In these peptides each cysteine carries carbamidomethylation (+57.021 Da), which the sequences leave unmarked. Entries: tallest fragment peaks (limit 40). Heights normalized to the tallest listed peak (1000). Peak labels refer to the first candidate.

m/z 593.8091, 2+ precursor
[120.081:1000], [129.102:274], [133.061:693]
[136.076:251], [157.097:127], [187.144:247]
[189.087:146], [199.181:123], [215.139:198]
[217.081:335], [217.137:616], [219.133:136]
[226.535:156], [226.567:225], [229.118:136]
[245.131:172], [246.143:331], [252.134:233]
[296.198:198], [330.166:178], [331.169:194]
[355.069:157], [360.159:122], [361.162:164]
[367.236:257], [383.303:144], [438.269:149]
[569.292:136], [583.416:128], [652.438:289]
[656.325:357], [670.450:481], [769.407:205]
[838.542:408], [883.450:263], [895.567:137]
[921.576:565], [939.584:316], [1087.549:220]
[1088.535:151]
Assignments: y5 = 569.292, y6 = 656.325, y7 = 769.407, y8 = 883.450, y10 = 1087.549, b2 = 157.097, a2 = 129.102, imm. F = 120.081, imm. Y = 136.076
Proposed peptide: VGFNLSYSATK
ID confidence: 0.99
Close rivals: none found
Mods: none; Elemental formula: C54H83N13O17; Monoisotopic mass: 1185.6030 Da; Mass error: +0.6 ppm; Bond coverage: 6 of 10; Protein match: Carbohydrate ABC transporter membrane protein 2, CUT1 family (Ferpe_0195, H9UA03); Taxon: Fervidobacterium pennivorans; Measured neutral mass: 1185.604 Da; Residues the ladder does not order: Y7-K11

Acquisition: Sample organism: Fervidobacterium pennivorans DSM 9078. Experimental condition: strain: DSM 9078; genome: CP003260. Digested with trypsin. Instrument used: Orbitrap Exploris 480.